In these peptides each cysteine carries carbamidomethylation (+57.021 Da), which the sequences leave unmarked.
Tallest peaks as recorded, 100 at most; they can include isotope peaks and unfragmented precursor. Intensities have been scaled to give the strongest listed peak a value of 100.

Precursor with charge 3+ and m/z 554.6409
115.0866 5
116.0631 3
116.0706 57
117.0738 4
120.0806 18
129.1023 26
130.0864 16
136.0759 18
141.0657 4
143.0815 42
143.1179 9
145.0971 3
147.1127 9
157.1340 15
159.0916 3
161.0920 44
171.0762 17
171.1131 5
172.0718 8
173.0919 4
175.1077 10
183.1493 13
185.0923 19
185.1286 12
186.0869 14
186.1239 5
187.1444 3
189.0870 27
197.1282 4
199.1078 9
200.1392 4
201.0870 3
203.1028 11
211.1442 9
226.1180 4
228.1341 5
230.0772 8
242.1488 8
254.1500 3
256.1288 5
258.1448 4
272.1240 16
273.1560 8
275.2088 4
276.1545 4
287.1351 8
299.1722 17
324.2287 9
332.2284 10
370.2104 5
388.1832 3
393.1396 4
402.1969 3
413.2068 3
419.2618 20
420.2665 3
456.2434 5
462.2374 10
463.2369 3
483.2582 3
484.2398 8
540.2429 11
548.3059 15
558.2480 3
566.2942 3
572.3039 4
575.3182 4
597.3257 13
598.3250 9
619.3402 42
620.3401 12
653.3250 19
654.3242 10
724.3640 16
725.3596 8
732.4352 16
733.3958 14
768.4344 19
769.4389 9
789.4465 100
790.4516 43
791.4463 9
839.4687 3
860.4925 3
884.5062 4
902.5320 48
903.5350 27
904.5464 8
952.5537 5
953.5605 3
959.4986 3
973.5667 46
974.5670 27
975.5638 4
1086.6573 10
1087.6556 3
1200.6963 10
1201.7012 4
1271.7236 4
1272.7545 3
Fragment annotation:
y1 147.1127
y2 275.2088
y3 332.2284
y4 419.2618
y5 548.3059
y6 619.3402
y8 789.4465
y9 902.5320
y10 973.5667
y11 1086.6573
y12 1200.6963
y13 1271.7236
b2 189.0870
y1-H2O 129.1023
y1-NH3 130.0864
b2-H2O 171.0762
b3-H2O 272.1240
b6-H2O 558.2480
a2 161.0920
internal IG-CO 143.1179
internal TA-CO 145.0971
internal LA-CO 157.1340
internal IG 171.1131
internal TA 173.0919
internal TT-CO 175.1077
internal TT-H2O 185.0923
internal LA 185.1286
internal AN 186.0869
internal GK 186.1239
internal NL-CO 200.1392
internal AE 201.0870
internal TT 203.1028
internal NL 228.1341
internal AIG 242.1488
internal SGK 273.1560
internal TAN 287.1351
internal ANL 299.1722
internal ANLA 370.2104
internal TTAN 388.1832
internal ESGK 402.1969
y4 iso1 420.2665
y6 iso1 620.3401
y8 iso1 790.4516
y9 iso1 903.5350
y9 iso2 904.5464
y10 iso1 974.5670
y10 iso2 975.5638
y11 iso1 1087.6556
y12 iso1 1201.7012
Top candidate: STTTANLAIGLAESGKK
Match confidence: 0.99
Alternatives: -
PTMs: none
Theoretical neutral mass: 1660.8996 Da
Error: +0.8 ppm
Bond coverage: 13 of 16
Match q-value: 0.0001
Source protein: Septum site-determining protein MinD (minD, O25098)
Position in protein: 17-33
Observed mass: 1660.901 Da
Order not shown by the fragments: S1-T2, G10-L11

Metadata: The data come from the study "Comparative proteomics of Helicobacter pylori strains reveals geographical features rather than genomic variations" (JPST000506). Peptides were produced with trypsin as the protease.